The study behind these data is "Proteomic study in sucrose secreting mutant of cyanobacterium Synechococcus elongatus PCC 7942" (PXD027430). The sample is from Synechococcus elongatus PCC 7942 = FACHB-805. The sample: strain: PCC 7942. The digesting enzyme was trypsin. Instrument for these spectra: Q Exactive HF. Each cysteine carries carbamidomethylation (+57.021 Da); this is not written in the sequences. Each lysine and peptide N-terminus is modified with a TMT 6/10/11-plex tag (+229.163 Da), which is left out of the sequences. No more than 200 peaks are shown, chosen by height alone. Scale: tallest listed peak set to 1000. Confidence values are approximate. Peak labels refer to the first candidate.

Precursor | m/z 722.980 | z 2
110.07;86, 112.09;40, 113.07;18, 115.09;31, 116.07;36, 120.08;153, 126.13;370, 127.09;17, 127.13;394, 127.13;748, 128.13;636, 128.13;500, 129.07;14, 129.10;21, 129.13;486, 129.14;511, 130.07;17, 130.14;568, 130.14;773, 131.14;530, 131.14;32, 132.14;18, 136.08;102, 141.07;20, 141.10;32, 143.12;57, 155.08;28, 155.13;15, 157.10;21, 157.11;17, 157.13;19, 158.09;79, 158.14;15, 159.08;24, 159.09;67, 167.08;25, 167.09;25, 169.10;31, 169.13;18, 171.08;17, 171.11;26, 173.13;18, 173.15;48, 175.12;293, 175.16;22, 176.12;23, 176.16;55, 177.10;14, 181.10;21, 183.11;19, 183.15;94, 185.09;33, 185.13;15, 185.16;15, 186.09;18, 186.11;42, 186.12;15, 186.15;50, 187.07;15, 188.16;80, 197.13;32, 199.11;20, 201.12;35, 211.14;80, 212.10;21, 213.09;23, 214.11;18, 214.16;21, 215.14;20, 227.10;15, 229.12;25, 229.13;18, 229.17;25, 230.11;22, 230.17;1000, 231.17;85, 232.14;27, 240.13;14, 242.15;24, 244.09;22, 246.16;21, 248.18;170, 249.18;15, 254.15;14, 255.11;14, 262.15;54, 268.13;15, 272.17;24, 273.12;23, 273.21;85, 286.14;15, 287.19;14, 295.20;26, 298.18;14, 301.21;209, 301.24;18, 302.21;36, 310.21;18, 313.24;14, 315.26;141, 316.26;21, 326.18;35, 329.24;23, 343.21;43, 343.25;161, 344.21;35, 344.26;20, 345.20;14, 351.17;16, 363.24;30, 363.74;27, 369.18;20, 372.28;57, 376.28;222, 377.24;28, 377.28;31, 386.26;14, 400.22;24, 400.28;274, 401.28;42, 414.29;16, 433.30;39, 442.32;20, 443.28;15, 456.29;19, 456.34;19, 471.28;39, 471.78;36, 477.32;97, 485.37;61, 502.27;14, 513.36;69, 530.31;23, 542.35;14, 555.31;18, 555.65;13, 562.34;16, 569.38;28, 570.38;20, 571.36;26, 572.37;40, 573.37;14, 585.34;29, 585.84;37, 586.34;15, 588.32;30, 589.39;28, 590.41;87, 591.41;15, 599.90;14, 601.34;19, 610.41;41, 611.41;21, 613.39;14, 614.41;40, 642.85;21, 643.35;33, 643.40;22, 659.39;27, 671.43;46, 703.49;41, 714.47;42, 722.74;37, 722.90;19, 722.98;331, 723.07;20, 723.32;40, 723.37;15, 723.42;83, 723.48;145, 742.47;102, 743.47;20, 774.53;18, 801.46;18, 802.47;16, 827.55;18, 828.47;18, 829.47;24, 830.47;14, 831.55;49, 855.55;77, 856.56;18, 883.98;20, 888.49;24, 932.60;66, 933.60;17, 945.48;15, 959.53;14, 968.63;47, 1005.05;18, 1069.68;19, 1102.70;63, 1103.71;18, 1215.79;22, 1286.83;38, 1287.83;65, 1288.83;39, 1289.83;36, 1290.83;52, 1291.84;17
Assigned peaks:
126.13 → reporter ion
127.13 → reporter ion
127.13 → reporter ion
128.13 → reporter ion
128.13 → reporter ion
129.13 → reporter ion
129.14 → reporter ion
130.14 → reporter ion
130.14 → reporter ion
131.14 → reporter ion
131.14 → reporter ion
132.14 → reporter ion 13C
212.10 → internal-TGA-H2O
230.11 → internal-TGA
230.17 → whole tag
231.17 → whole tag 13C
242.15 → internal-GAI
315.26 → a1
316.26 → a1 13C
343.25 → b1
344.26 → b1 13C
372.28 → a2
376.28 → y1
377.28 → y1 13C
400.28 → b2
401.28 → b2 13C
477.32 → y2
485.37 → a3
513.36 → b3
590.41 → y3
591.41 → y3 13C
614.41 → b4
671.43 → b5
703.49 → y4
714.47 → precursor-NH3 2+
722.98 → precursor 2+
742.47 → b6
743.47 → b6 13C
774.53 → y5
827.55 → a7
831.55 → y6
855.55 → b7
856.56 → b7 13C
932.60 → y7
933.60 → y7 13C
968.63 → b8
1069.68 → b9
1102.70 → y9
1103.71 → y9 13C
ID: IGITGAILTK
Certainty: high, 99%
PTMs: only the fixed ones; Elemental formula: C61[13C]8H123N13[15N]2O17; Bonds covered: 9 of 9; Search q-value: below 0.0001; Order not fixed by the main ion series: none